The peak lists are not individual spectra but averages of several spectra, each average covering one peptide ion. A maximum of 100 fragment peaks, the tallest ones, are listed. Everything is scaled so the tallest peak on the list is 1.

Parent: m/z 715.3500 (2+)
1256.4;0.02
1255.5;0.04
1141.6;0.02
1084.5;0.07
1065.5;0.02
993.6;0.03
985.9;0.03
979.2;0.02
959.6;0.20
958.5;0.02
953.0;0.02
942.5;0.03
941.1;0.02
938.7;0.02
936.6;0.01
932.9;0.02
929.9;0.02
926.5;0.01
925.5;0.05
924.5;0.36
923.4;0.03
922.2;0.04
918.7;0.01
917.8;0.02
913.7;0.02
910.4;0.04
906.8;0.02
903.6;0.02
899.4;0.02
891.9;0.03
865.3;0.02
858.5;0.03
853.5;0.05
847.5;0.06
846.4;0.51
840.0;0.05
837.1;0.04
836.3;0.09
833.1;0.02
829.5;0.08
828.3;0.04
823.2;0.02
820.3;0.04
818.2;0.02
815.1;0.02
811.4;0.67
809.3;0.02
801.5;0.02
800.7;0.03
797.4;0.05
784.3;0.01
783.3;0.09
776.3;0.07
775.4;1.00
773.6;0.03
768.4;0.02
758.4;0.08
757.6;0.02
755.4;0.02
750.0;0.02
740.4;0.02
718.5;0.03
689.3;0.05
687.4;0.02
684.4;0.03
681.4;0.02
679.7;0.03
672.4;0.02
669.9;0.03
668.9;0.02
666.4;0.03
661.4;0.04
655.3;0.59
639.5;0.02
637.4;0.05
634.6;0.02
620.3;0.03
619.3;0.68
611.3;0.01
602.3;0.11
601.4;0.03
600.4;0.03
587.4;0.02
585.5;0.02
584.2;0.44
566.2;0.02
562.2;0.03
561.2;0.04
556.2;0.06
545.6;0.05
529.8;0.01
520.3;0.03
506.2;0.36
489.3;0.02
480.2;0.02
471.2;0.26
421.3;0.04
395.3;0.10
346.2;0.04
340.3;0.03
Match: Q[Gln->pyro-Glu]DLMLAGVIC[Carbamidomethyl]GNR
ID confidence: almost certain, 99%
Next best: none close
Mods: cyclisation to pyroglutamate on Q1 and carbamidomethylation on C10
Share of listed intensity explained: 74%
Bond coverage: 8 of 12
From protein: Phenylalanine--tRNA ligase beta subunit (pheT, P07395)
Protein's organism: Escherichia coli
Residues whose order the peaks leave open: Q1-M4, G7-V8
Fragment ions:
346.2,y3
471.2,b4
506.2,y4
556.2,a5
566.2,b5-H2O
584.2,b5
602.3,y5-NH3 or y11++
619.3,y5
620.3,y5 M+1
655.3,b6
758.4,y7-NH3
775.4,y7
776.3,y7 M+1
811.4,b8
829.5,y8-NH3
846.4,y8
847.5,y8 M+1
924.5,b9
925.5,b9 M+1
942.5,y9-NH3
959.6,y9
1084.5,b10
1141.6,b11
1255.5,b12
1256.4,b12 M+1

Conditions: The biological material was derived from Escherichia coli. Fragmentation | CID. Low-resolution MS/MS; allow 0.5 m/z on fragment masses.